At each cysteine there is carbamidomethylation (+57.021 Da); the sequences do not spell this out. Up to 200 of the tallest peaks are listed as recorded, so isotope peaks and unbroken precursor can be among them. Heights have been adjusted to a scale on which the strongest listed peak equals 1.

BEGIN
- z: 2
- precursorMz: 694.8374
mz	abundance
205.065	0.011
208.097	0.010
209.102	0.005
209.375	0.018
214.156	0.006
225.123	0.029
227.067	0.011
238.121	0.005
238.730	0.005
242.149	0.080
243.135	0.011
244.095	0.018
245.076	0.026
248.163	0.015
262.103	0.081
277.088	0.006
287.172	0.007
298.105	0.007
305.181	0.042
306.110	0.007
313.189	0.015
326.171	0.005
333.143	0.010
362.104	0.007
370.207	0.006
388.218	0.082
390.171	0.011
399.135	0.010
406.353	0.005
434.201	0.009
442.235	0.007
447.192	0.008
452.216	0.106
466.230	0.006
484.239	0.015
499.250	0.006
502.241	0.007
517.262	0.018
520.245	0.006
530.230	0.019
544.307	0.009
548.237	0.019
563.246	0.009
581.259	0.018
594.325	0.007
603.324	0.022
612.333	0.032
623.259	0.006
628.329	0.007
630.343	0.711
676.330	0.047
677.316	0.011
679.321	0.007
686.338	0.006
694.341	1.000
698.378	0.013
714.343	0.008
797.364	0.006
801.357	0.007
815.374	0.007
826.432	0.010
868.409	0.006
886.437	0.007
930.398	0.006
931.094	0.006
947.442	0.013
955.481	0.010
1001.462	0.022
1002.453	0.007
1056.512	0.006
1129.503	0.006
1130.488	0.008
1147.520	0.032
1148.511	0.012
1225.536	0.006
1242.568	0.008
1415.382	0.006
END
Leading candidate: LQAEKQQETADQ
Chance of being right: 0.99
Next best: none
Monoisotopic mass: 1387.6579 Da; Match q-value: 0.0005; Neutral mass: 1387.660 Da
Interpreted peaks: 262.103 is y2 | 333.143 is y3 | 947.442 is y8 | 1147.520 is y10 | 242.149 is b2 | 313.189 is b3 | 442.235 is b4 | 698.378 is b6 | 826.432 is b7 | 955.481 is b8 | 1056.512 is b9 | 244.095 is y2-18 | 245.076 is y2-17 | 930.398 is y8-17 | 530.230 is y9-17^2+ | 1129.503 is y10-18 | 1130.488 is y10-17 | 225.123 is b2-17 | 520.245 is b9-17^2+ | 214.156 is a2

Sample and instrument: The study covers Synechococcus sp. and Picosynechococcus sp. PCC 7002. APEX2 proximity labelling was used to map the thylakoid lumen proteome of the cyanobacterium Synechococcus sp. PCC 7002. Biotinylated proteins from cells expressing lumen-targeted PsbU-APEX2 were compared with those from cells expressing cytoplasmic GFP-APEX2 (two independent samples each) by label-free proteomics. Experimental condition: strain: PCC 7002; material: cells; medium: A+ medium, 37 °C, continuous light; treatment: biotin-phenol 2.5 mM 30 min then H2O2 10 mM 1 min (APEX2 labelling); extract: streptavidin enrichment of biotinylated proteins, on-bead trypsin digest. Digestion protease: trypsin. The instrument used was Q Exactive HF-X. The software merged each recognised isotope cluster into one peak at charge 1.